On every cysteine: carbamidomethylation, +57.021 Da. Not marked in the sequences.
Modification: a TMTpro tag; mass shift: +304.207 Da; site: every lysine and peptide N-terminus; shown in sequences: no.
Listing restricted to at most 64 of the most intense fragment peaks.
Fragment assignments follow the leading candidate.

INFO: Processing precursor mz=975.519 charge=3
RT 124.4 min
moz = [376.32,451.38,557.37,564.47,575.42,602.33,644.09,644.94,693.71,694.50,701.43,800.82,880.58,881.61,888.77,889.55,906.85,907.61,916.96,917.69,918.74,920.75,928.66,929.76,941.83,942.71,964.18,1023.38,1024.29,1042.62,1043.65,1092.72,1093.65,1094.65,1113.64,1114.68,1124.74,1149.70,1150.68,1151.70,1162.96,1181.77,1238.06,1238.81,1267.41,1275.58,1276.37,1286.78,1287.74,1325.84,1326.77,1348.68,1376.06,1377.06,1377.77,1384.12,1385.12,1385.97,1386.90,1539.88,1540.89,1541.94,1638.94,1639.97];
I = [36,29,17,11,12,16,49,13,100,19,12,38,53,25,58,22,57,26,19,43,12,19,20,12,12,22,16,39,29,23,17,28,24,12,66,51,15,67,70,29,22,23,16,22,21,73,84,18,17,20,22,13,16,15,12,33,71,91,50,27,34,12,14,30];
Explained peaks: 376.32 (b1+), 451.38 (y1+), 557.37 (b8++), 564.47 (y2+), 575.42 (y7++), 602.33 (b3+), 644.09 (y8++), 693.71 (y9++), 701.43 (b4+), 800.82 (y11++), 880.58 (y4+), 881.61 (y4+ isotope), 888.77 (b14++), 906.85 (y13++), 916.96 (b15++), 928.66 (b6+), 929.76 (b6+ isotope), 1023.38 (b17++), 1042.62 (b7+), 1043.65 (b7+ isotope), 1092.72 (y6+), 1093.65 (y6+ isotope), 1113.64 (b8+), 1114.68 (b8+ isotope), 1149.70 (y7+), 1238.06 (b20++), 1275.58 (y20++), 1286.78 (y8+), 1287.74 (y8+ isotope), 1325.84 (b10+), 1385.97 (y9+), 1386.90 (y9+ isotope), 1539.88 (b12+), 1638.94 (b13+)
Candidate: APEVNLNAPDVDVHGPDW[+15.9949]NLK
Chance of being right: 0.60
Neutral mass: 2923.535 Da

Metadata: The biological source of the sample is Homo sapiens. Proximity labeling screen to identify signaling partners of the G protein alpha subunit Galphaq in HEK293A cells using TurboID fused to wild-type or constitutively active (Q209L) Galphaq, with a plasma membrane-targeted TurboID-CaaX as a non-specific control, each in triplicate. Biotinylated proteins were captured by streptavidin and quantified by TMT10plex multiplexed LC-MS/MS. Experimental condition: strain: HEK293A; material: cells; extract: streptavidin pulldown of biotinylated proteins; multiplexed conditions: Galphaq(Q209L)-TurboID, Galphaq(wild type)-TurboID, TurboID-CaaX control. The digestion used trypsin. Instrument and fragmentation method: Orbitrap Fusion, CID. Fragment masses are of low resolution, good to about 0.5 m/z.